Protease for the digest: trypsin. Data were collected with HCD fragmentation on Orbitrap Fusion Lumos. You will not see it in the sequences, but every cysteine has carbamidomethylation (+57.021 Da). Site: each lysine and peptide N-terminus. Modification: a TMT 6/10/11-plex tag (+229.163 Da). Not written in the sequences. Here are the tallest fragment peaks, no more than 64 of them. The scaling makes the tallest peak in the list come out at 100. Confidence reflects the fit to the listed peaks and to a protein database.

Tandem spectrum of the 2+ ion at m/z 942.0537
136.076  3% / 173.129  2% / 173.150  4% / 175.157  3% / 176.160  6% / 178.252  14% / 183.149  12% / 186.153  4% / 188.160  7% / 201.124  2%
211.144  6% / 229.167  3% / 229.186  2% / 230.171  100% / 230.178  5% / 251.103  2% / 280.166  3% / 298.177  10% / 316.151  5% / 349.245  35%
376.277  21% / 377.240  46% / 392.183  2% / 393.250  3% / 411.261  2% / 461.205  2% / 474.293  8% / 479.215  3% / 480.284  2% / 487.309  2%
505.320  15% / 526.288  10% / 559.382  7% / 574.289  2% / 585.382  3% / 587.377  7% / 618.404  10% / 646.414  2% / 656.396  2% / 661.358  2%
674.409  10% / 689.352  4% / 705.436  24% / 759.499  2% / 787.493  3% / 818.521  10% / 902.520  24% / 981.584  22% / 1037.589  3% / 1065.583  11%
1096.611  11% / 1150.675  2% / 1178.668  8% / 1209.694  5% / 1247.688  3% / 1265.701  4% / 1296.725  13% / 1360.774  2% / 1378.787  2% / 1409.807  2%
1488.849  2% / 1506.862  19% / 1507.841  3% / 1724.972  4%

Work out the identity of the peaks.
376.277 -> y1 | 505.320 -> y2 | 618.404 -> y3 | 705.436 -> y4 | 818.521 -> y5 | 981.584 -> y6 | 1096.611 -> y7 | 1209.694 -> y8 | 1296.725 -> y9 | 1409.807 -> y10 | 1506.862 -> y11 | 377.240 -> b1 | 474.293 -> b2 | 587.377 -> b3 | 674.409 -> b4 | 787.493 -> b5 | 902.520 -> b6 | 1065.583 -> b7 | 1178.668 -> b8 | 1265.701 -> b9 | 1378.787 -> b10 | 1507.841 -> b11 | 487.309 -> y2-18 | 1488.849 -> y11-18 | 656.396 -> b4-18 | 1247.688 -> b9-18 | 1360.774 -> b10-18 | 349.245 -> a1 | 559.382 -> a3 | 646.414 -> a4 | 759.499 -> a5 | 1037.589 -> a7 | 1150.675 -> a8 | 173.129 -> int IS-28 | 183.149 -> int PI-28 | 201.124 -> int IS | 211.144 -> int PI | 280.166 -> int PIS-18 | 298.177 -> int PIS | 316.151 -> int SLD | 392.183 -> int LDY | 411.261 -> int PISL | 479.215 -> int SLDY | 526.288 -> int PISLD | 689.352 -> int PISLDY | 136.076 -> imm. Y | 230.171 -> intact tag

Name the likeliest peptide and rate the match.
FPISLDYLSLEK
Reliability: very high